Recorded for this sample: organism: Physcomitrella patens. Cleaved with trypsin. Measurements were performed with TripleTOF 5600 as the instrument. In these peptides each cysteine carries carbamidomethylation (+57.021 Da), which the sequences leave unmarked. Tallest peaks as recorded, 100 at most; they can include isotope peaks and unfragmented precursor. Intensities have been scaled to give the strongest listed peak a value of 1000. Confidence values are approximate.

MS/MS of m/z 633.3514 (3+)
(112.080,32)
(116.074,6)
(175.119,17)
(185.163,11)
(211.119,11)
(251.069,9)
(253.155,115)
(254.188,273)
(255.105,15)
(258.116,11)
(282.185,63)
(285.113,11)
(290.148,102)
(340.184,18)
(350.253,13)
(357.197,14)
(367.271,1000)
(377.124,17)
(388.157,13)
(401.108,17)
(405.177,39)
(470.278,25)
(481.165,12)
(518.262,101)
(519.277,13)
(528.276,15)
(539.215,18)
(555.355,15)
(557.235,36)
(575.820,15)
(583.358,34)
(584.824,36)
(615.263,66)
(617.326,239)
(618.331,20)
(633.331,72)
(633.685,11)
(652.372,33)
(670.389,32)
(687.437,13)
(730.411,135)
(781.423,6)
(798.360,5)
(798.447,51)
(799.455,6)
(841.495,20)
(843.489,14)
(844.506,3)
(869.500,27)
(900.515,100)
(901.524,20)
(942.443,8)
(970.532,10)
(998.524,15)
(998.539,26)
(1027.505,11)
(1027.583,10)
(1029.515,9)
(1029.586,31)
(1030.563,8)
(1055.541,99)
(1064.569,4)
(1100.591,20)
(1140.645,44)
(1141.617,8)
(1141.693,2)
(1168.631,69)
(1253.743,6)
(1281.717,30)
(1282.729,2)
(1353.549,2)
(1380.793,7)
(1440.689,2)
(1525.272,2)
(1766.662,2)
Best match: AREILSQAEGLIVIDDR
P(correct): 99%
Other candidates: none
Share of listed intensity explained: 41%
Bonds covered: 13 of 16
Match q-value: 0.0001
Order not shown by the fragments: A1-I4
Explained peaks:
m/z 175.119: y1
m/z 290.148: y2
m/z 405.177: y3
m/z 518.262: y4
m/z 617.326: y5
m/z 730.411: y6
m/z 843.489: y7
m/z 900.515: y8
m/z 1100.591: y10
m/z 470.278: b4
m/z 583.358: b5
m/z 670.389: b6
m/z 798.447: b7
m/z 869.500: b8
m/z 998.524: b9
m/z 1055.541: b10
m/z 528.276: b10²⁺
m/z 1168.631: b11
m/z 584.824: b11²⁺
m/z 1281.717: b12
m/z 1380.793: b13
m/z 357.197: y6-NH3²⁺
m/z 211.119: b2-NH3
m/z 652.372: b6-H2O
m/z 781.423: b7-NH3
m/z 519.277: b10-H2O²⁺
m/z 575.820: b11-H2O²⁺
m/z 841.495: a8
m/z 970.532: a9
m/z 1140.645: a11
m/z 618.331: y5 13C
m/z 799.455: b7 13C
m/z 901.524: y8 13C
m/z 1282.729: b12 13C